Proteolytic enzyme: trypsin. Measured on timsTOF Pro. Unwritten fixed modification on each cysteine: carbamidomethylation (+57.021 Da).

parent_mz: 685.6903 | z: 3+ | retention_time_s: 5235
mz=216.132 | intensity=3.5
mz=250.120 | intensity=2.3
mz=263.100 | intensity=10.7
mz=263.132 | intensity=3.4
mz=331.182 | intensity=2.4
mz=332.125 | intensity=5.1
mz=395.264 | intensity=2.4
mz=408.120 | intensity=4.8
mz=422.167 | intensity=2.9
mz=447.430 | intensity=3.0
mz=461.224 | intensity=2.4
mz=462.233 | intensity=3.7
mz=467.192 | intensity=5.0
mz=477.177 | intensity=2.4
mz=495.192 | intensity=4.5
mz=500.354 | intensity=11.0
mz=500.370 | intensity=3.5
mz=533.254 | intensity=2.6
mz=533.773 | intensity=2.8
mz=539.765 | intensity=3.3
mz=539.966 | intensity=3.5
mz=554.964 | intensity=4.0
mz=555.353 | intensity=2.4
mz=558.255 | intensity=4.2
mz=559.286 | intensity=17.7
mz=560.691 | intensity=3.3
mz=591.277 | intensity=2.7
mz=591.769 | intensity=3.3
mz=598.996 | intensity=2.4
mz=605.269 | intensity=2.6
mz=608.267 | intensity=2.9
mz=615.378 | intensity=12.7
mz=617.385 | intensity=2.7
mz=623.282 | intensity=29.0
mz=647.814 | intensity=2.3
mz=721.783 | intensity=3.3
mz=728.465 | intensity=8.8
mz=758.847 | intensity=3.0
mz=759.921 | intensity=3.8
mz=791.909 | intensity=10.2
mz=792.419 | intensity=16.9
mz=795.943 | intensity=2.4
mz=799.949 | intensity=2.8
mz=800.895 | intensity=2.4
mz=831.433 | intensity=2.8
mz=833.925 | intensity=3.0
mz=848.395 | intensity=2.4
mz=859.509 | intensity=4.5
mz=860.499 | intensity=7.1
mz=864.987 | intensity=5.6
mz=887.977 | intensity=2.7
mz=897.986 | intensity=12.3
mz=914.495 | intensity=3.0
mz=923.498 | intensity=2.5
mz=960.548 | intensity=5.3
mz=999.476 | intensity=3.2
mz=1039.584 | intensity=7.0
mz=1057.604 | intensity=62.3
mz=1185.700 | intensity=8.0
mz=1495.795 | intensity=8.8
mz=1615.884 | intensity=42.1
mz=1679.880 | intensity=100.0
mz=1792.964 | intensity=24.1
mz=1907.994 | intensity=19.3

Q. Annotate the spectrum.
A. b2 = 263.100 | internal PSM[+15.9949] = 332.125 | internal PSM[+15.9949]Y = 495.192 | y4 = 500.354 | internal PTMLD = 558.255 | y5 = 615.378 | internal PSM[+15.9949]YK = 623.282 | y6 = 728.465 | y14-H2O^2 = 831.433 | y7 = 859.509 | y15-H2O^2 = 887.977 | y8 = 960.548 | y9-H2O = 1039.584 | y9 = 1057.604 | y10 = 1185.700 | y12 = 1495.795 | y14-CH4SO = 1615.884 | y14 = 1679.880 | y15 = 1792.964 | y16 = 1907.994

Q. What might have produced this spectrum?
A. FDLPSM[+15.9949]YKPTMLDLVLR
Confidence: 99%
Runners-up: none close

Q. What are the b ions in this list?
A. b2.

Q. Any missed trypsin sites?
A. None were missed.